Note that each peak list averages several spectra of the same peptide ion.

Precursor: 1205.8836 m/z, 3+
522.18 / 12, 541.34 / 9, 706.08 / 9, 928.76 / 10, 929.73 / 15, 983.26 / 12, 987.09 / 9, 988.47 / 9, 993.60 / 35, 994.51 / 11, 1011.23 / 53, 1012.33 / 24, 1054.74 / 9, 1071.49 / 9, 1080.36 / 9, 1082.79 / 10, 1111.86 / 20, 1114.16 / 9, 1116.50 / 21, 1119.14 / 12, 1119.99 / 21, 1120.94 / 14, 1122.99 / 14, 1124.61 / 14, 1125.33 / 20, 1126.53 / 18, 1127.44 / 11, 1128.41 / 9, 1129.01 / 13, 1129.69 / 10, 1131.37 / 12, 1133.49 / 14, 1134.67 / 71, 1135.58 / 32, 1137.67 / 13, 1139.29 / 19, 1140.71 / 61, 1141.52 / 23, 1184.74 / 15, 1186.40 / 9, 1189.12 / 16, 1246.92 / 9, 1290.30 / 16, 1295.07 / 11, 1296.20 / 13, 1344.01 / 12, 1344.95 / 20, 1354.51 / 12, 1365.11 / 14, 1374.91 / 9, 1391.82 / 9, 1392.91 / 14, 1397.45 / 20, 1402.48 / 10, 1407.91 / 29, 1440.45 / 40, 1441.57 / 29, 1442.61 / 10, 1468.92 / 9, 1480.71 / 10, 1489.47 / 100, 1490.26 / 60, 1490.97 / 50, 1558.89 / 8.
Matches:
- [Dimethyl]-STS[Phospho]SS[Phospho]PPPPPPSSSLPQQEQ[Deamidated]EQDQQQLPLRR (prob. 15%)
- [Dimethyl]-S[Phospho]TSSS[Phospho]PPPPPPSSSLPQQEQ[Deamidated]EQDQQQLPLRR (prob. 15%)
- [Dimethyl]-STSS[Phospho]S[Phospho]PPPPPPSSSLPQQEQ[Deamidated]EQDQQQLPLRR (prob. 10%)
- [Dimethyl]-ST[Phospho]SSS[Phospho]PPPPPPSSSLPQQEQ[Deamidated]EQDQQQLPLRR (prob. 10%)
Positional isomers that this scan does not fully resolve.
Assigned peaks for the first candidate:
522.18 / 12 [none], 541.34 / 9 [y4], 706.08 / 9 [y11 2+], 928.76 / 10 [none], 929.73 / 15 [none], 983.26 / 12 [none], 987.09 / 9 [none], 988.47 / 9 [none], 993.60 / 35 [y26 3+], 994.51 / 11 [none], 1011.23 / 53 [y16 2+], 1012.33 / 24 [none], 1054.74 / 9 [b20-H3PO4 2+], 1071.49 / 9 [none], 1080.36 / 9 [none], 1082.79 / 10 [none], 1111.86 / 20 [y18 2+], 1114.16 / 9 [none], 1116.50 / 21 [none], 1119.14 / 12 [b21-H3PO4 2+], 1119.99 / 21 [none], 1120.94 / 14 [none], 1122.99 / 14 [none], 1124.61 / 14 [none], 1125.33 / 20 [none], 1126.53 / 18 [none], 1127.44 / 11 [none], 1128.41 / 9 [none], 1129.01 / 13 [none], 1129.69 / 10 [none], 1131.37 / 12 [none], 1133.49 / 14 [none], 1134.67 / 71 [none], 1135.58 / 32 [none], 1137.67 / 13 [none], 1139.29 / 19 [none], 1140.71 / 61 [none], 1141.52 / 23 [none], 1184.74 / 15 [none], 1186.40 / 9 [none], 1189.12 / 16 [none], 1246.92 / 9 [none], 1290.30 / 16 [none], 1295.07 / 11 [none], 1296.20 / 13 [none], 1344.01 / 12 [none], 1344.95 / 20 [none], 1354.51 / 12 [none], 1365.11 / 14 [none], 1374.91 / 9 [none], 1391.82 / 9 [none], 1392.91 / 14 [y24 2+], 1397.45 / 20 [none], 1402.48 / 10 [none], 1407.91 / 29 [none], 1440.45 / 40 [none], 1441.57 / 29 [none], 1442.61 / 10 [none], 1468.92 / 9 [none], 1480.71 / 10 [none], 1489.47 / 100 [b27-H3PO4 2+ or y26 2+], 1490.26 / 60 [none], 1490.97 / 50 [none], 1558.89 / 8 [none].

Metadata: Sample species: Arabidopsis thaliana. Peptides were fragmented with CID. The fragment scans are low resolution (about ±0.5 m/z).